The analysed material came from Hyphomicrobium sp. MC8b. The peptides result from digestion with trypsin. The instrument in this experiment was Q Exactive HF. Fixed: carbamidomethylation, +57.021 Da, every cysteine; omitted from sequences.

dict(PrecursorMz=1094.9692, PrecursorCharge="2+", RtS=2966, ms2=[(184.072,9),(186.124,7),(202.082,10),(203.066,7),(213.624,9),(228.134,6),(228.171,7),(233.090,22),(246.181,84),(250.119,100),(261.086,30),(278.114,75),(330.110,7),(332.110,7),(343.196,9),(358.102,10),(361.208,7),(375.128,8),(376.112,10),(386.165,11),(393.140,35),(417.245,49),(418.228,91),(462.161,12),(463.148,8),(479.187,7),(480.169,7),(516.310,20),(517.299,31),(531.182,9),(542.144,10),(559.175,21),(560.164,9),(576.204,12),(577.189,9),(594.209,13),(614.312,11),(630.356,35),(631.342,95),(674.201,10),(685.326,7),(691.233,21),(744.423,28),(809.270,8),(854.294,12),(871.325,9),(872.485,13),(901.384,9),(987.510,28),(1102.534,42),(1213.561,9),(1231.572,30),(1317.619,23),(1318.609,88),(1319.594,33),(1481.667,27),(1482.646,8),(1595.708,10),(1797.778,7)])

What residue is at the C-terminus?
Lysine, K.

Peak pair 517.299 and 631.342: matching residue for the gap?
The gap comes to 114.043. The residue that fits is asparagine (N), residue mass 114.043.

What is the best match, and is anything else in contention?
NYDSNNYSEDDQINVGN(deam)VK [confident, 99%]

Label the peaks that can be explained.
int SN-H2O 184.07; int SN 202.08; int DS 203.07; int IN 228.13; y2-H2O 228.17; y2 246.18; a2 250.12; b2-NH3 261.09; b2 278.11; int SED 332.11; y3-H2O 343.20; y3 361.21; b3-H2O 375.13; b3-NH3 376.11; int NVGN(deam) 386.17; b3 393.14; y4 418.23; b4-H2O 462.16; b4-NH3 463.15; int SNNY 479.19; b4 480.17; y5 517.30; b5-H2O 576.20; b5-NH3 577.19; b5 594.21; y6-NH3 614.31; y6 631.34; b6-NH3 691.23; y7 744.42; b7-NH3 854.29; b7 871.33; y8 872.49; y9 987.51; y10 1102.53; y11-H2O 1213.56; y11 1231.57; y12 1318.61; y13 1481.67; y14 1595.71

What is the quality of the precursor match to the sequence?
Theoretical m/z 1094.9669; mass error +2.1 ppm.

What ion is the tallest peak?
The peak at m/z 250.119 belongs to a2, i.e. the first 2 residues (NY), charge 1+, minus CO.

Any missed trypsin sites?
Count: 0.